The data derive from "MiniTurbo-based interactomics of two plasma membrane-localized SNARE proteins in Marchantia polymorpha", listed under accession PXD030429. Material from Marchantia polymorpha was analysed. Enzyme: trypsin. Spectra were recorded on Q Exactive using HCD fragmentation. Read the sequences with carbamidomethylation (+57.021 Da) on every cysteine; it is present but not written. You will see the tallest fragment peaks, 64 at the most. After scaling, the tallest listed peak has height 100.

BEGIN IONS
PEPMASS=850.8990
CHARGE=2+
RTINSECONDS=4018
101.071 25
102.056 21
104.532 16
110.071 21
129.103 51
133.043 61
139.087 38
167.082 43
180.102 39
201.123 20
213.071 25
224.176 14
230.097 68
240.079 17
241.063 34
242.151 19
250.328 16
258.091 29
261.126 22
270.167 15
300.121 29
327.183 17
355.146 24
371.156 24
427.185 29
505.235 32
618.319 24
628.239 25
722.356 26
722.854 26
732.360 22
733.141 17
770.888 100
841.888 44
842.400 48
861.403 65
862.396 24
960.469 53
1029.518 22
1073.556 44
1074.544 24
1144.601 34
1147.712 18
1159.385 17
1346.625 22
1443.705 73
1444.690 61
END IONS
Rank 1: CPPSDALVENLSGGER
Confidence: almost certain
PTMs: only the fixed ones
Elemental formula: C69H113N21O27S
Precursor mass error: -0.1 ppm
Matched intensity: 56%
Bond coverage: 10 of 15
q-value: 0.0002
Species: Marchantia polymorpha
Observed mass: 1699.783 Da
Marked peaks: [(102.056, "Imm-E"), (133.043, "a1"), (201.123, "int LS"), (230.097, "a2"), (240.079, "b2-H2O"), (258.091, "b2"), (300.121, "int PSD"), (355.146, "b3"), (371.156, "int PSDA"), (505.235, "y5"), (618.319, "y6"), (628.239, "b6"), (722.356, "y14++"), (722.854, "y14++ 13C"), (732.360, "y7"), (770.888, "y15++"), (841.888, "p-H2O++"), (861.403, "y8"), (960.469, "y9"), (1073.556, "y10"), (1144.601, "y11"), (1443.705, "y14")]